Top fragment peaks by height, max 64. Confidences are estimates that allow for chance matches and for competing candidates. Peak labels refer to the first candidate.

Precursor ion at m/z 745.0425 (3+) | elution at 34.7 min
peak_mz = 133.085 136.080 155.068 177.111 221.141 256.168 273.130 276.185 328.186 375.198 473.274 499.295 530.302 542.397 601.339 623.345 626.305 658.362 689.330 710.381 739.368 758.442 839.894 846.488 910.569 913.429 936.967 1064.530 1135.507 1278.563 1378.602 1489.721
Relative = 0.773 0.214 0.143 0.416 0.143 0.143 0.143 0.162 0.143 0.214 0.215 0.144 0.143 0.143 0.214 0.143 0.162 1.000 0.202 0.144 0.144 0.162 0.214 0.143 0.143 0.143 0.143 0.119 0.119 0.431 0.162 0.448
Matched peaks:
mz,ion
473.27,y5
530.30,y6
601.34,y7
658.36,y8
1278.56,b11
739.37,precursor-NH3^3
328.19,int(VID)
Interpretation: DYTVIDHTFDAVVVGAGGAGLR (0.90)
Theoretical neutral mass: 2232.1175 Da
Mass error: -5.3 ppm
Explained intensity: 31%
Bond coverage: 5 of 21
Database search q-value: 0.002

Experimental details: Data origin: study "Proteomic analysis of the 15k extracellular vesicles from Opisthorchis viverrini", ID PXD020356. The sample is from Opisthorchis viverrini. The sample: material: extracellular vesicles pelleting at 15,000 g (microvesicles); extract: EV cargo (luminal) proteins. Protease used: trypsin. The mass spectrometer used for acquisition was TripleTOF 6600.